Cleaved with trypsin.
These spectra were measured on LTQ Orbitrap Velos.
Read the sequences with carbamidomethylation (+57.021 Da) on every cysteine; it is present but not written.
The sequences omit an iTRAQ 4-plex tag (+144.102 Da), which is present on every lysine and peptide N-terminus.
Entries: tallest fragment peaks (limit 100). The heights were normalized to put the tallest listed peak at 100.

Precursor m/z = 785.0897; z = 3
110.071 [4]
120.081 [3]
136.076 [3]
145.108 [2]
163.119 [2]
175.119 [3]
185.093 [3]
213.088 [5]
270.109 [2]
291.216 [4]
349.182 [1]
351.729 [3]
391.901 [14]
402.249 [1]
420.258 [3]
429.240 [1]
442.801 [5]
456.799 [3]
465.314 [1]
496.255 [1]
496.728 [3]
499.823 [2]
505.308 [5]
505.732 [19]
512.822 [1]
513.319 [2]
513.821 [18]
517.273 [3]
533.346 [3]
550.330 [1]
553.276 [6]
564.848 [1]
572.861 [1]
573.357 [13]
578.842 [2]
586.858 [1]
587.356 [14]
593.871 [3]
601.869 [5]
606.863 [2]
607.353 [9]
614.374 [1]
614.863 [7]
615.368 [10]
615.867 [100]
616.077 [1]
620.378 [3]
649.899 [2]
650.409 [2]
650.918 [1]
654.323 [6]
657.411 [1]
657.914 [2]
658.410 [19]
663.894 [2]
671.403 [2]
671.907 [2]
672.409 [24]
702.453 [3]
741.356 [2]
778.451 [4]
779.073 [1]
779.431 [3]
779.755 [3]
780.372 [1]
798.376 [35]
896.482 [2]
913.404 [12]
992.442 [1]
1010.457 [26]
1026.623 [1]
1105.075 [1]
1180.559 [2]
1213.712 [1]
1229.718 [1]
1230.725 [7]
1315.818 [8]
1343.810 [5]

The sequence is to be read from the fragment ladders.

Charge 3+ and m/z 785.0897 put the neutral mass of the precursor at 2352.247 Da.

Start at 19.018 (water plus a proton) and follow the y series from the C-terminus:
y1 175.119: +156.101 = R
y3 349.182: +174.063 = a gap consistent with S + S
y4 496.255: +147.073 = F
y5 553.276: +57.021 = G
y6 654.323: +101.047 = T
y7 741.356: +87.033 = S
y8 798.376: +57.020 = G
y9 913.404: +115.028 = D
y10 1010.457: +97.053 = P
y12 1180.559: +170.102 = perhaps A + V, or G + L/I (order unknown)
Last y ion to MH+: 1172.70 = a stretch of undetermined residues

b series, N-terminal residue first, counted from a proton (1.007):
b 702.453: +701.446 = a stretch of undetermined residues
b 1230.725: +528.272 = a stretch of undetermined residues
b 1343.810: +113.085 = L/I

The complement of y 1180.559 lies 471.25 from b 702.453: a stretch of undetermined residues
The complement of y 1180.559 lies 57.02 from b 1230.725: G

The steps fix [gap 701.446][gap 471.25]GLPDGSTGF[gap 174.063]R, where a mass stands for residues that they leave open. Read L as L or I.

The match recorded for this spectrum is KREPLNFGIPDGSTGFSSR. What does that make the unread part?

Gap 701.446 -> [+144.1021]-K[+144.1021]RE (701.443)
Gap 471.25 -> PLNF (471.248)
Gap 174.063 -> SS (174.064)
Its calculated mass is 2352.243 Da, and the precursor gives 2352.247.

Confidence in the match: confident, 99%
Fragment annotation: 175.119 = y1 | 349.182 = y3 | 496.255 = y4 | 553.276 = y5 | 654.323 = y6 | 741.356 = y7 | 798.376 = y8 | 913.404 = y9 | 1010.457 = y10 | 505.732 = y10++ | 1180.559 = y12 | 702.453 = b3 | 351.729 = b3++ | 456.799 = b5++ | 513.821 = b6++ | 587.356 = b7++ | 1230.725 = b8 | 615.867 = b8++ | 1343.810 = b9 | 672.409 = b9++ | 778.451 = b11++ | 780.372 = y8-H2O | 992.442 = y10-H2O | 496.728 = y10-H2O++ | 505.308 = b6-NH3++ | 578.842 = b7-NH3++ | 606.863 = b8-H2O++ | 607.353 = b8-NH3++ | 663.894 = b9-NH3++ | 1315.818 = a9 | 185.093 = int. PD-CO | 213.088 = int. PD | 270.109 = int. PDG | 120.081 = imm F | 145.108 = cleaved tag